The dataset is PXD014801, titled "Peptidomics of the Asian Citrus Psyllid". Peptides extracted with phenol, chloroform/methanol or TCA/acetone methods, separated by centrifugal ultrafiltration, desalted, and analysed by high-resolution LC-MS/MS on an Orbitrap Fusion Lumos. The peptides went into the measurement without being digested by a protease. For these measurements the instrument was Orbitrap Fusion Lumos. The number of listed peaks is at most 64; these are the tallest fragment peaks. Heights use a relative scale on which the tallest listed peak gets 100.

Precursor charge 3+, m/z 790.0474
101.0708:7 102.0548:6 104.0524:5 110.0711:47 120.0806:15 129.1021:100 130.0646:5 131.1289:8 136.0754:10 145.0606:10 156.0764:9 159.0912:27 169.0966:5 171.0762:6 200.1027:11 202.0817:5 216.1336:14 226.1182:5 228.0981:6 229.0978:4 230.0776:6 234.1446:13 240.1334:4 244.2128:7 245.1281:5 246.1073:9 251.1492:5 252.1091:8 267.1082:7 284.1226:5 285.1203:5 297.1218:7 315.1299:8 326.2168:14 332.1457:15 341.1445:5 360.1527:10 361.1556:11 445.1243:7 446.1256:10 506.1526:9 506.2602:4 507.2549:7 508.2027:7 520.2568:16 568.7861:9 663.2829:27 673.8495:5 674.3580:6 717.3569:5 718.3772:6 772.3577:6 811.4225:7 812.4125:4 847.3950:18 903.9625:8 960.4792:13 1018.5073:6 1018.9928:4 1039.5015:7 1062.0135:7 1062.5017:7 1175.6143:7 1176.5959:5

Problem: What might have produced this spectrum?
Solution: SGTSNDGQWFLSKLGPADSWKS
Reliability: 0.99

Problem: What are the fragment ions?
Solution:
* 234.14 = y2+
* 507.25 = y4+
* 847.40 = y8+
* 960.48 = y9+
* 1175.61 = y11+
* 718.38 = y13++
* 811.42 = y14++
* 903.96 = y16++
* 1018.51 = y18++
* 1062.01 = y19++
* 145.06 = b2+
* 246.11 = b3+
* 216.13 = y2-H2O+
* 245.13 = y4-H2O++
* 772.36 = y7-H2O+
* 228.10 = b3-H2O+
* 315.13 = b4-H2O+
* 226.12 = internal-GPA
* 284.12 = internal-PAD
* 341.14 = internal-GPAD
* 360.15 = internal-GTSN
* 101.07 = Imm-Q
* 120.08 = Imm-F
* 159.09 = Imm-W

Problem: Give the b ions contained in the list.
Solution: b2 and b3.

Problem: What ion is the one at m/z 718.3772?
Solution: The ion observed at m/z 718.3772 is y13++. It represents the last 13 residues (FLSKLGPADSWKS), charge 2+.

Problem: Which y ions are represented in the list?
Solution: y2, y4, y8, y9, y11, y13, y14, y16, y18 and y19.

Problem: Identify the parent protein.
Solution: Uncharacterized protein LOC103522153 (LOC103522153, A0A1S3DNT3), residues 5 to 26.